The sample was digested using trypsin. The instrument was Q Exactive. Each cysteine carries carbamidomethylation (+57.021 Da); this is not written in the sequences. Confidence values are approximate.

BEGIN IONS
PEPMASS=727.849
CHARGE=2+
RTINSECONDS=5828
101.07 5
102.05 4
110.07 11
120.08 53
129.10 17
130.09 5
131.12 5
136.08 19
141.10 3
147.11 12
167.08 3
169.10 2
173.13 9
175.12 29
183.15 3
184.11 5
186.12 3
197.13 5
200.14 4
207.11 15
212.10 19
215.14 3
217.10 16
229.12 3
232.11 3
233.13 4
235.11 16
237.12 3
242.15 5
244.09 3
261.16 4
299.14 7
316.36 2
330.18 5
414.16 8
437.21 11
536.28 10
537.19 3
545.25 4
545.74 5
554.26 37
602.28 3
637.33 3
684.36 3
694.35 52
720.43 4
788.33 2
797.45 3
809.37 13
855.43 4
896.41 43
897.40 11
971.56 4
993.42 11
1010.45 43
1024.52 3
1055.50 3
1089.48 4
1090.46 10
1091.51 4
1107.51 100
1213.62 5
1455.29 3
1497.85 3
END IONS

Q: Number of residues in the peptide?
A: The peptide is 13 residues long.

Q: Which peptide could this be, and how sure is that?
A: FSLPNSDGTVFDR
Confidence: secure, 99%

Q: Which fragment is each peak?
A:
imm F	120.08
y1	175.12
internal PN-CO	184.11
a2	207.11
internal PN	212.10
b2-H2O	217.10
b2	235.11
internal PNS	299.14
b3-H2O	330.18
internal PNSD	414.16
y3	437.21
y4	536.28
y10-H2O++	545.25
y10-NH3++	545.74
y10++	554.26
y11-NH3++	602.28
y5	637.33
y6	694.35
y7	809.37
y8	896.41
y9-NH3	993.42
y9	1010.45
y10-H2O	1089.48
y10-NH3	1090.46
y10	1107.51

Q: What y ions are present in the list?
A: y1, y3, y4, y5, y6, y7, y8, y9 and y10.

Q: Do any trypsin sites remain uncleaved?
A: None were missed.

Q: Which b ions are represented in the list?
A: b2.